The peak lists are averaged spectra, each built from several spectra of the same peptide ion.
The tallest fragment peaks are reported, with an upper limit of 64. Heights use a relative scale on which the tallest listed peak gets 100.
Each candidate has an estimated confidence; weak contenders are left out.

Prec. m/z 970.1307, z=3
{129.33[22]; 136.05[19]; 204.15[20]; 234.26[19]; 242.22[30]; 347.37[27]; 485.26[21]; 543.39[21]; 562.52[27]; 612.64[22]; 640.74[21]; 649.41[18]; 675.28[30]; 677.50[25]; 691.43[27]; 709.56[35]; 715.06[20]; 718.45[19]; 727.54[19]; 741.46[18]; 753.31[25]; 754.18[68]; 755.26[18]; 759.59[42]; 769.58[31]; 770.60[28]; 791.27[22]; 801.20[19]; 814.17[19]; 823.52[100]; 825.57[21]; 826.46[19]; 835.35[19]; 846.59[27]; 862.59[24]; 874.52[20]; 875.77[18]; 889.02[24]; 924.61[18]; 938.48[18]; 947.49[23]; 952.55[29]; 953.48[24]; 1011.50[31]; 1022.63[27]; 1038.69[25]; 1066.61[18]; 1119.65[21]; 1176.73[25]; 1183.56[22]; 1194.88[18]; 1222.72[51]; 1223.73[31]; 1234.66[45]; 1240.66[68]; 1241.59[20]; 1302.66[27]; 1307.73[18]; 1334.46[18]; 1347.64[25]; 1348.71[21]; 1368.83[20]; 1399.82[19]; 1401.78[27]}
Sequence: LQENQRPTVGVGSSSGAGGDSTPTM[Oxidation]MLSK (prob. 0.55); alternatively LQENQRPTVGVGSSSGAGGDSTPTMM[Oxidation]LSK (prob. 0.40)
The site of the modification is ambiguous.
Annotation, taking the likeliest candidate:
ion	m/z
y7	823.52
y12	1240.66
b11	1222.72
y9	1011.50
b11+i	1223.73
b6	769.58
b2	242.22
b10^2	562.52
y3	347.37
a9	1038.69
y11	1183.56
b4	485.26
y14	1368.83
y12+i	1241.59
y2	234.26
b14-H2O^2	718.45
b14^2	727.54
b9	1066.61
a6	741.46
y27^2	1334.46
y8	924.61

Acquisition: Taxon: Zea mays. The peptide ions were fragmented by HCD. Fragments were measured at unit resolution, so match them within 0.5 m/z.